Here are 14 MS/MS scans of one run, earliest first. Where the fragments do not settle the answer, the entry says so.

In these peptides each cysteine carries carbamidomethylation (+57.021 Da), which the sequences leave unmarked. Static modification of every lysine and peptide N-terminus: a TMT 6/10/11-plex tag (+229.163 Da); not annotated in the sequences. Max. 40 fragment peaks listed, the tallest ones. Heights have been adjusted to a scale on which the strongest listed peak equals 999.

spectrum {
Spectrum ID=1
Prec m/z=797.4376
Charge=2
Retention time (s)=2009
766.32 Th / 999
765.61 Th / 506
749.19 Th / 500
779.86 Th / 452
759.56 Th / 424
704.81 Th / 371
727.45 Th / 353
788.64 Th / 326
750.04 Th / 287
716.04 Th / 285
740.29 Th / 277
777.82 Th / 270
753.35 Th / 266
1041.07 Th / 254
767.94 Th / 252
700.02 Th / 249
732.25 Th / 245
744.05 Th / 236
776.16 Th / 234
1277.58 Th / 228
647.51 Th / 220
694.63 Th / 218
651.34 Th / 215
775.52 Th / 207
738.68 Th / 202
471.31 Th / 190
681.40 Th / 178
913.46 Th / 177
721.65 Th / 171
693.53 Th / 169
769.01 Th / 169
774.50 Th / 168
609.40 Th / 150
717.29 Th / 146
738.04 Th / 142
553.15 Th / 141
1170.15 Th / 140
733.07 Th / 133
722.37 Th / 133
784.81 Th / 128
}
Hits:
1. SHVQVNQAPTQR | 0.35
Peak identities: 788.64 = precursor-H2O(2+), 1041.07 = y9, 700.02 = y6, 1277.58 = y11, 913.46 = y8, 553.15 = b3

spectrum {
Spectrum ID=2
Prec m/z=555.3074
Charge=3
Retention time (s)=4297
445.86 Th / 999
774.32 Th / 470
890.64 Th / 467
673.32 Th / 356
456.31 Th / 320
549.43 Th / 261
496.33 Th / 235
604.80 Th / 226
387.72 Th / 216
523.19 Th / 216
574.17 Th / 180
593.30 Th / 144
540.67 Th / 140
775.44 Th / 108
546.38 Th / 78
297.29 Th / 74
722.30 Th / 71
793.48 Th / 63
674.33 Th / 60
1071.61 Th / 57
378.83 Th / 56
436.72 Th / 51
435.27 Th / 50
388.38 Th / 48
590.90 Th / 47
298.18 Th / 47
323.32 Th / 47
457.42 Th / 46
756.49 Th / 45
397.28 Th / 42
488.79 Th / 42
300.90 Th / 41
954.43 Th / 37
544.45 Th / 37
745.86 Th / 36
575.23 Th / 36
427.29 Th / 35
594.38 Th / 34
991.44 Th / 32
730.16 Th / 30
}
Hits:
1. ASWVTPAEHPAIR | 0.99
Peak identities: 445.86 = y8(2+), 774.32 = b5, 890.64 = y8, 673.32 = b4, 456.31 = y4, 549.43 = precursor-H2O(3+), 496.33 = y9(2+), 604.80 = b9(2+), 387.72 = b5(2+), 574.17 = b3, 593.30 = y5, 775.44 = b5 isotope, 297.29 = y5(2+), 722.30 = y6, 793.48 = y7, 674.33 = b4 isotope, 1071.61 = b8, 457.42 = y4 isotope, 756.49 = b5-H2O, 397.28 = y7(2+), 427.29 = b6-H2O(2+), 594.38 = y5 isotope, 991.44 = y9

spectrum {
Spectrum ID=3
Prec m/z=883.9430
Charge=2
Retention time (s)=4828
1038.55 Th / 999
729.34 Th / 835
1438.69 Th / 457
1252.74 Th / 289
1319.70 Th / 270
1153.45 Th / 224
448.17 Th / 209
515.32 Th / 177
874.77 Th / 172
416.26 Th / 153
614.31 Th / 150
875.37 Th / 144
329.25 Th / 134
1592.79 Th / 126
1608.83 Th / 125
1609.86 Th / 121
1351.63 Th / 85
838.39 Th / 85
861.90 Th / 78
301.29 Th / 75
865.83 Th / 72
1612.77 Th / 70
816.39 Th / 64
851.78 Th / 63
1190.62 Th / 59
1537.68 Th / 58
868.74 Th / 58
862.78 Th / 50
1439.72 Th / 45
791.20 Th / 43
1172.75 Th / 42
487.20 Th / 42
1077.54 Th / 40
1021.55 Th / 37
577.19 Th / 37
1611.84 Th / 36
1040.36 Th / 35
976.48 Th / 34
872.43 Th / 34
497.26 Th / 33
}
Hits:
1. VSVVN[Deamidated]SCTLESGER | 0.99
Peak identities: 1038.55 = y9, 729.34 = b5, 1438.69 = y13, 1252.74 = y11, 1319.70 = b10, 1153.45 = y10, 448.17 = y4, 515.32 = b3, 874.77 = precursor-H2O(2+), 416.26 = b2, 614.31 = b4, 329.25 = b1, 1592.79 = b13, 1351.63 = y12, 301.29 = a1, 816.39 = b6, 1190.62 = b9, 1439.72 = y13 isotope, 1172.75 = b9-H2O, 487.20 = a3, 1077.54 = b8, 1021.55 = y9-NH3, 976.48 = b7, 497.26 = b3-H2O

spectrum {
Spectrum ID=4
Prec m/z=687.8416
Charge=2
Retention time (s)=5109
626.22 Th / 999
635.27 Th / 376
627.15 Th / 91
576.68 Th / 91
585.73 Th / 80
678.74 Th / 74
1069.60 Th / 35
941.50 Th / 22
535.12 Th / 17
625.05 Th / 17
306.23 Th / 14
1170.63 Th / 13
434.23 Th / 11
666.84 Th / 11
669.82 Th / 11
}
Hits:
1. YSTSCIGATVS | 0.90
Peak identities: 678.74 = precursor-H2O(2+), 1069.60 = b8, 941.50 = b6, 306.23 = y3, 1170.63 = b9, 434.23 = y5

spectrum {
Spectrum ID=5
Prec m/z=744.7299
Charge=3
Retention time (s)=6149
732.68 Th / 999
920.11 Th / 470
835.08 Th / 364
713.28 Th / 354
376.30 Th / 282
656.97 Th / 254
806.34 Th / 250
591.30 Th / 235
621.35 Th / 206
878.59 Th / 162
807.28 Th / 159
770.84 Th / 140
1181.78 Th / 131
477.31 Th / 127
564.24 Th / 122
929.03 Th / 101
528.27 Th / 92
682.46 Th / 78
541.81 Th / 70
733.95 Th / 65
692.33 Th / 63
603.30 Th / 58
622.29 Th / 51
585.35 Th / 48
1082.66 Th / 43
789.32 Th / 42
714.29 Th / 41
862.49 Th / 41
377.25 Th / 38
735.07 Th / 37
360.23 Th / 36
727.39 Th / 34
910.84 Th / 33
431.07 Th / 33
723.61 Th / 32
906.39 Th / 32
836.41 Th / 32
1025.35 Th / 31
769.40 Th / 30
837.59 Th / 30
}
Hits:
1. VQNYQYGVMIDAGSTK | 0.99
Peak identities: 920.11 = b15-H2O(2+), 835.08 = b13(2+), 713.28 = b10(2+), 376.30 = y1, 656.97 = b9(2+), 806.34 = b12(2+), 591.30 = b8(2+), 621.35 = y4, 878.59 = b14(2+), 770.84 = b11(2+), 1181.78 = b8, 477.31 = y2, 564.24 = y3, 929.03 = b15(2+), 692.33 = y5, 603.30 = y4-H2O, 622.29 = y4 isotope, 1082.66 = b7, 789.32 = y6-H2O, 862.49 = b5, 377.25 = y1 isotope, 1025.35 = b6

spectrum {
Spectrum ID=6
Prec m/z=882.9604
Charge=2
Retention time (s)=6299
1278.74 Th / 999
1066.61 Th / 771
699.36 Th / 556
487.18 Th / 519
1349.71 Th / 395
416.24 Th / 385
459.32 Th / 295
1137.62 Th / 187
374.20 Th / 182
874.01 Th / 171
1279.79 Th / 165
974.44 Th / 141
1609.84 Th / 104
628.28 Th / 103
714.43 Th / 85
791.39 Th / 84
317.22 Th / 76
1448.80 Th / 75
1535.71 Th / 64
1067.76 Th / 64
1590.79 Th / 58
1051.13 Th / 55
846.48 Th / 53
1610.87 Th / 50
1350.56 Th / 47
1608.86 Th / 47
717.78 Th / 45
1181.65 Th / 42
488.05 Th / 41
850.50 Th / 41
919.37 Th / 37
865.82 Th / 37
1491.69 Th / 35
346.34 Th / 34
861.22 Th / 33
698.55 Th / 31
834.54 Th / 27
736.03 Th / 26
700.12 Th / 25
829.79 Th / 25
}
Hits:
1. SGIPN[Deamidated]FQYPDAAVR | 0.99
Peak identities: 1278.74 = y11, 1066.61 = y9, 699.36 = b5, 487.18 = b3, 1349.71 = b10, 416.24 = y4, 459.32 = a3, 1137.62 = b8, 374.20 = b2, 874.01 = precursor-H2O(2+), 1279.79 = y11 isotope, 974.44 = b7, 628.28 = y6, 791.39 = y7, 317.22 = b1, 1448.80 = y13, 1067.76 = y9 isotope, 1590.79 = b13, 846.48 = b6, 1350.56 = b10 isotope, 1181.65 = y10, 488.05 = b3 isotope, 919.37 = y8, 1491.69 = b12, 346.34 = a2

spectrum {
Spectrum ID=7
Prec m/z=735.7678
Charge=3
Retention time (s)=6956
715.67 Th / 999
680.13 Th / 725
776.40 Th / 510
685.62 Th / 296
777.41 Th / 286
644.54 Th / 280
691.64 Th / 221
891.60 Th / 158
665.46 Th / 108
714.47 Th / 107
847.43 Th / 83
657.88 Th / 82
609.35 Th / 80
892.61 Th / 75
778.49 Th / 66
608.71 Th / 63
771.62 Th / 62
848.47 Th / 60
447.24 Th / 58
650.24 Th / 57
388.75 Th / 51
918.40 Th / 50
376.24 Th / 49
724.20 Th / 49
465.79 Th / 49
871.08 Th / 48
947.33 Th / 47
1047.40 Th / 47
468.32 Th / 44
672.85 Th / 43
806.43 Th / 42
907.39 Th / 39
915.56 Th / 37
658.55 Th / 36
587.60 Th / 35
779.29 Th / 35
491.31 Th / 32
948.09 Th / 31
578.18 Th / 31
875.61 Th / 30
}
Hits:
1. VVVPAPVPEVAAAPSTKN[Deamidated] | 0.90
Peak identities: 715.67 = b13(2+), 680.13 = b12(2+), 776.40 = y5, 777.41 = y5 isotope, 644.54 = b11(2+), 891.60 = b7, 847.43 = y6, 657.88 = y11(2+), 892.61 = b7 isotope, 388.75 = y5(2+), 918.40 = y7, 491.31 = y2

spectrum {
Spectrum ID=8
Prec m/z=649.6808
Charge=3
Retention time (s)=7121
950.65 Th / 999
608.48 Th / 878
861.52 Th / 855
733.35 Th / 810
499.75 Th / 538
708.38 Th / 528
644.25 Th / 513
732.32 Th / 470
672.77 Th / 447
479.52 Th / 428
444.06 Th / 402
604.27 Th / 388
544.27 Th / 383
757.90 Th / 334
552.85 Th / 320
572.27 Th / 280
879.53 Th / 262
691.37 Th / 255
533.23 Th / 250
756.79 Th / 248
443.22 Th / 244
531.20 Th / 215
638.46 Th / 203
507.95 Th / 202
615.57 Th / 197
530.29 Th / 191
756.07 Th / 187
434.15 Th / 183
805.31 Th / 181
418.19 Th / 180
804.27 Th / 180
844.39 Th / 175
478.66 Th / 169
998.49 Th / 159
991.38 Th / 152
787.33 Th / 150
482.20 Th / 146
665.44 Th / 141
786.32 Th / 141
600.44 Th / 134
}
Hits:
1. VALAAMVAGEGESLQDR picked at isotope +1 | 0.80
Peak identities: 708.38 = b13(2+), 531.20 = y4 or y10(2+), 756.07 = b14-H2O(2+), 418.19 = y3, 804.27 = y7, 478.66 = b8(2+), 787.33 = y7-NH3, 786.32 = b6 or y7-H2O, 600.44 = b11(2+) or y5-H2O

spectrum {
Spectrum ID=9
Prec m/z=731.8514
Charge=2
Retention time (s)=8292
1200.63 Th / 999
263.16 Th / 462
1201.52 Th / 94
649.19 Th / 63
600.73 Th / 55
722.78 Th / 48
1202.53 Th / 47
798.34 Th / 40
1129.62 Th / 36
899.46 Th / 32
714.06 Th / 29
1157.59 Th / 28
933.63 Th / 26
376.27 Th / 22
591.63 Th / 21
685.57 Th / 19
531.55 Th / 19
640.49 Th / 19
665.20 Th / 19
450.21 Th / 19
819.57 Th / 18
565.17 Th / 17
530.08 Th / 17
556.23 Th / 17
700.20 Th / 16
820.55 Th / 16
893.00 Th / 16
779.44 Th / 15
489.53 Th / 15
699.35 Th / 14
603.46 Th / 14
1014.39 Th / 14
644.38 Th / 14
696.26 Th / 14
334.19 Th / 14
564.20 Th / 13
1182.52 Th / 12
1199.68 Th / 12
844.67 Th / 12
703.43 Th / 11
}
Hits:
1. YYELTDDAPF | 0.99
Peak identities: 1200.63 = b8, 263.16 = y2, 1201.52 = b8 isotope, 722.78 = precursor-H2O(2+), 798.34 = b4, 1129.62 = b7, 899.46 = b5

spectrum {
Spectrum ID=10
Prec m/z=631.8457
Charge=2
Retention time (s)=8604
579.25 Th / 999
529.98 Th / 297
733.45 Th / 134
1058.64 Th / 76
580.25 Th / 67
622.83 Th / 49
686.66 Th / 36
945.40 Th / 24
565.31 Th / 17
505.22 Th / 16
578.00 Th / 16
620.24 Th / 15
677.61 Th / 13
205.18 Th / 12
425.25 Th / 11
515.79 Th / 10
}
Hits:
1. GFEGLPDLVS | 0.90
Peak identities: 529.98 = y5, 733.45 = b5, 1058.64 = b8, 622.83 = precursor-H2O(2+), 945.40 = b7, 620.24 = b4, 205.18 = y2

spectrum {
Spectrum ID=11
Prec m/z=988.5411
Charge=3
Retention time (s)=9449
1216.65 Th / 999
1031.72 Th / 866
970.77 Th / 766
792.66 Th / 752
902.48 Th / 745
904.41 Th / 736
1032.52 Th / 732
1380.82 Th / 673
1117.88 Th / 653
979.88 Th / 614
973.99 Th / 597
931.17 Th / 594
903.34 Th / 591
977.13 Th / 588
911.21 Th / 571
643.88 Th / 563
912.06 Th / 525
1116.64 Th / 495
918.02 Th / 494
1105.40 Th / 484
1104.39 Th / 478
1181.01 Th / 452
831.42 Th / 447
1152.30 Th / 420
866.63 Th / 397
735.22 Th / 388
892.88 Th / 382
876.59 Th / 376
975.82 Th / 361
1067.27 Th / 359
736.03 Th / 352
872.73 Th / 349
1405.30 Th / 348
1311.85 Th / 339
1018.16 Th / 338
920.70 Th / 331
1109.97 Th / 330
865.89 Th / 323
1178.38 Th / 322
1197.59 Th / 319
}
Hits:
1. LTVLRPEAFLTLFESN[Deamidated]ATSPSANVR | 0.90
Peak identities: 1031.72 = b16(2+), 792.66 = b12(2+), 902.48 = y9, 1380.82 = y13, 1117.88 = b18(2+), 973.99 = b15(2+), 1104.39 = y11, 831.42 = y8, 1067.27 = b17(2+), 865.89 = b13(2+)

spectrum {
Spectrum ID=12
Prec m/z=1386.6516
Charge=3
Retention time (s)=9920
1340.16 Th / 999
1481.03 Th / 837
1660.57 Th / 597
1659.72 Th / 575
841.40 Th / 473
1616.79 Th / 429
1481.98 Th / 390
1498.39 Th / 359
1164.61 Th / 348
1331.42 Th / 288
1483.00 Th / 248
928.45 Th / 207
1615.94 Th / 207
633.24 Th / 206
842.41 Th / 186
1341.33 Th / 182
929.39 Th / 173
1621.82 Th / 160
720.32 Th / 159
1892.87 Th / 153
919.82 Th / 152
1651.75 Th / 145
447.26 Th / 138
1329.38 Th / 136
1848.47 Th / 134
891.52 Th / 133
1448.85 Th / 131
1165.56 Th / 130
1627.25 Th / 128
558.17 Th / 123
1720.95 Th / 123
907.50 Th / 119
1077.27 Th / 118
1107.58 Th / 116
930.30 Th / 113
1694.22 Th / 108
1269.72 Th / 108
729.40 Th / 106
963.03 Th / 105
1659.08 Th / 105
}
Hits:
1. CPAGLLSPQDLVSCDYLDSGCN[Deamidated]GGNLGNSWSWAK | 0.55
2. CPAGLLSPQ[Deamidated]DLVSCDYLDSGCNGGNLGNSWSWAK | 0.05
Positional isomers that this scan does not fully resolve.
Peak identities (top candidate): 1659.72 = y28(2+), 841.40 = b6, 1164.61 = y8, 928.45 = b7, 1615.94 = y27(2+), 633.24 = y3, 842.41 = b6 isotope, 720.32 = y4, 447.26 = y2, 1448.85 = y11, 1165.56 = y8 isotope, 558.17 = b3, 1077.27 = y18(2+), 1107.58 = y7, 1269.72 = b21(2+), 963.03 = y16(2+)

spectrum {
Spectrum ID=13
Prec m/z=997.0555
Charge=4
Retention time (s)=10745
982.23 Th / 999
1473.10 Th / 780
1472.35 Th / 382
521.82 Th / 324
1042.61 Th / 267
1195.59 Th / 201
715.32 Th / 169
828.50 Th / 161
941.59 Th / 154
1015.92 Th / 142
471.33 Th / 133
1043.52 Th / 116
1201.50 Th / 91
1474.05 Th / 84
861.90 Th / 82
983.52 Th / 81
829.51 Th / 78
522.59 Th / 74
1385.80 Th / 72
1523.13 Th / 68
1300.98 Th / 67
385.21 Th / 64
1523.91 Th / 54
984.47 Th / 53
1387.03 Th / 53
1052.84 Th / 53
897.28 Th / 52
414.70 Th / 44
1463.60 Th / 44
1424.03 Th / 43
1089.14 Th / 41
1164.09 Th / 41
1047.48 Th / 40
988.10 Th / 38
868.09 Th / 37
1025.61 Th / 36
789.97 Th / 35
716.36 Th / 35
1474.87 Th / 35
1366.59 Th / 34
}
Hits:
1. GADIEILTPN[Deamidated]GGDLTIADFVKPDYIIANTIPIR | 0.60
Peak identities: 982.23 = y25(3+), 1472.35 = y25(2+), 521.82 = b8(2+), 1042.61 = b8, 1195.59 = y19(2+), 715.32 = b5, 828.50 = b6, 941.59 = b7, 1015.92 = y26(3+), 471.33 = b7(2+), 1043.52 = b8 isotope, 829.51 = b6 isotope, 1385.80 = y12, 1523.13 = y26(2+), 385.21 = y3, 1052.84 = y16(2+), 1424.03 = y24(2+), 1025.61 = b8-NH3, 716.36 = b5 isotope

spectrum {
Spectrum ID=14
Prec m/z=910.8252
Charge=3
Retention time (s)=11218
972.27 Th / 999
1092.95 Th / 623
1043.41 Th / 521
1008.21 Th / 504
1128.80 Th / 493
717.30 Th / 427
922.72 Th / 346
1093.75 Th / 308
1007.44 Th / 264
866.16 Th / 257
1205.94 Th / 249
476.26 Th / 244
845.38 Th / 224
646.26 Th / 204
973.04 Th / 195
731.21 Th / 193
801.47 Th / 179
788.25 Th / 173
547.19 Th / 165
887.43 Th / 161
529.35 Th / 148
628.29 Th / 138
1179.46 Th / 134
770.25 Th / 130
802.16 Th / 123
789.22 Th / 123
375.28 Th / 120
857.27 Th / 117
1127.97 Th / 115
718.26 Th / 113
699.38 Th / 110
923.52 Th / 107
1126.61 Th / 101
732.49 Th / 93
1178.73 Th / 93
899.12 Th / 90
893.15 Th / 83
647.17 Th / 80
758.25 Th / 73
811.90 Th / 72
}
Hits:
1. N[Deamidated]DGTLPANIYAQLELVAAVATAER | 0.85
Peak identities: 972.27 = b16(2+), 1092.95 = b19(2+), 1043.41 = b18(2+), 717.30 = y7, 922.72 = b15(2+), 1007.44 = b17(2+), 866.16 = b14(2+), 476.26 = y4, 646.26 = y6, 731.21 = b5, 801.47 = b13(2+), 788.25 = y8, 547.19 = y5, 887.43 = y9, 628.29 = y6-H2O, 770.25 = y8-H2O, 1127.97 = b20(2+), 718.26 = y7 isotope, 699.38 = y7-H2O, 1126.61 = b9, 1178.73 = b21(2+), 647.17 = y6 isotope

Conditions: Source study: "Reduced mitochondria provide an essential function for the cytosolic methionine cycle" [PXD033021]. The sample material stems from Paratrimastix pyriformis. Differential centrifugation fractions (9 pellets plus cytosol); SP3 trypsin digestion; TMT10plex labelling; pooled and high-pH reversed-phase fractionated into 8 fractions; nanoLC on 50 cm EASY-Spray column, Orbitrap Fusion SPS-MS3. Sample details: material: cells; tmt channels: differential centrifugation subcellular fractions (LOPIT). The sample was digested using trypsin. Recorded with CID fragmentation (instrument: Orbitrap Fusion). The fragment scans are low resolution (about ±0.5 m/z).